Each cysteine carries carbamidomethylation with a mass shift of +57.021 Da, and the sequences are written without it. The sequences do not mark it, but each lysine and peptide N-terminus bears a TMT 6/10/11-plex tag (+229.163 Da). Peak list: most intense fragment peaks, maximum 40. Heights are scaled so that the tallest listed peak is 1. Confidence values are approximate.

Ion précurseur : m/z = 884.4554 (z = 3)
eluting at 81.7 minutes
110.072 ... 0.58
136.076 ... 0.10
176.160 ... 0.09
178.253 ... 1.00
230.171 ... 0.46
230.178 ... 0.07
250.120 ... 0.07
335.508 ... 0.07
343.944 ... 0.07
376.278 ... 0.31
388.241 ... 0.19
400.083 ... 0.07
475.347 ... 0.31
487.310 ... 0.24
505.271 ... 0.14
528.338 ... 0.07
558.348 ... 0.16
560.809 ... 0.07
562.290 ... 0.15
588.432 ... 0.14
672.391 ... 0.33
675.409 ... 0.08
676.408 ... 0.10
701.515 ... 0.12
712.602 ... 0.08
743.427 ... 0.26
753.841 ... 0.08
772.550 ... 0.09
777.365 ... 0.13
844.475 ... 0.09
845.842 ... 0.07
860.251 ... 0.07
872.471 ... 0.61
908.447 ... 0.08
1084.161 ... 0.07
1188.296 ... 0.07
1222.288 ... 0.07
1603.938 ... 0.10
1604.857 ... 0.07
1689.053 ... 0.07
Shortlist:
#1 SAVANAEHNYDM[Oxidation]DTDALIVK - 99%
Chemical formula: C108[13C]8H185N27[15N]2O39S | Calculated mass: 2650.3314 Da | Mass error: +4.9 ppm | Bonds covered: 13 of 19 | Protein's organism: Desulfitobacterium hafniense | Neutral mass: 2650.344 Da | Termini: one end was not made by the enzyme | Residues the ladder does not order: S1-A2, Y10-D15
Peak identities: 110.072 [Imm-H], 136.076 [Imm-Y], 230.171 [cleaved tag], 376.278 [y1], 388.241 [b2], 475.347 [y2], 487.310 [b3], 505.271 [b8++], 558.348 [b4], 562.290 [b9++], 588.432 [y3], 672.391 [b5], 701.515 [y4], 743.427 [b6], 772.550 [y5], 844.475 [a7], 872.471 [b7]

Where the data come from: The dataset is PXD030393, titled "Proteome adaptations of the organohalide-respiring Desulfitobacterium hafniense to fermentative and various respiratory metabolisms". Biological source: Desulfitobacterium hafniense DCB-2. The protease used was trypsin. Acquisition details: instrument Orbitrap Fusion Lumos, fragmentation HCD.